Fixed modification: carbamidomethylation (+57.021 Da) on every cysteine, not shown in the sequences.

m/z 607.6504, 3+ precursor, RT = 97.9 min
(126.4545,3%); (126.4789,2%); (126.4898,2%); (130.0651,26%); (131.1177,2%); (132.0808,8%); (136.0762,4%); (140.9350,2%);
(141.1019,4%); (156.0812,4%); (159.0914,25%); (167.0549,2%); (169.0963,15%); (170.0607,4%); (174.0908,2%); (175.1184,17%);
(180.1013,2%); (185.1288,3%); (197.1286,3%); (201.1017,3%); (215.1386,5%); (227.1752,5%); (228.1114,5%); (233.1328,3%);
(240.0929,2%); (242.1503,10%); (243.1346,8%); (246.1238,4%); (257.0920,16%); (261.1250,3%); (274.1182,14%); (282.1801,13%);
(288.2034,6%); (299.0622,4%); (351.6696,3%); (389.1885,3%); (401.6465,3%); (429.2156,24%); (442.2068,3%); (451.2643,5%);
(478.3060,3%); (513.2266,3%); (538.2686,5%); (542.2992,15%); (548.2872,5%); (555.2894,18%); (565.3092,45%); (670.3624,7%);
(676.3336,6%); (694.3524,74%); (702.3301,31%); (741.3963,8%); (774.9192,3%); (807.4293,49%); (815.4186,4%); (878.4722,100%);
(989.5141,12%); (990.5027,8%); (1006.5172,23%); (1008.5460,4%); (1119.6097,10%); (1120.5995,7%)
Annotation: 136.0762 is imm. Y; 141.1019 is internal PA-CO; 159.0914 is imm. W; 169.0963 is internal PA; 175.1184 is y1; 185.1288 is internal AL; 215.1386 is internal LE-CO; 233.1328 is internal LM[Oxidation]-CO; 242.1503 is internal LQ; 243.1346 is internal LE; 246.1238 is a2; 261.1250 is internal LM[Oxidation]; 274.1182 is b2; 282.1801 is internal PAL; 288.2034 is y2; 429.2156 is internal PALM[Oxidation]; 442.2068 is b4; 451.2643 is y3; 542.2992 is internal PALM[Oxidation]L; 548.2872 is y4-NH3; 555.2894 is b5; 565.3092 is y4; 670.3624 is internal PALM[Oxidation]LQ; 676.3336 is y5-H2O; 694.3524 is y5; 702.3301 is b6; 807.4293 is y6; 815.4186 is b7; 878.4722 is y7; 989.5141 is y8-NH3; 1006.5172 is y8; 1119.6097 is y9
Interpretation: WSPALM[Oxidation]LQALENYLR - 99%
PTMs: oxidation on M6
Formula: C83H129N21O23S
Explained intensity: 79%
Bonds covered: 12 of 14
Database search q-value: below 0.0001
Species: Sordaria macrospora

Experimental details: This one is from Sordaria macrospora. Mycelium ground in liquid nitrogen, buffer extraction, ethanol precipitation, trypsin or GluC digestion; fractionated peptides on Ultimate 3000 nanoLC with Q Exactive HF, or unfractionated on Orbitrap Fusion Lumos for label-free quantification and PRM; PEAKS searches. Sample details: strain: R19027 (wild type); genotype: wild type; genome: PRJNA391581; material: mycelium; time: 7 days; medium: BMM liquid medium; method: trypsin digestion, pH 8. Enzyme: trypsin.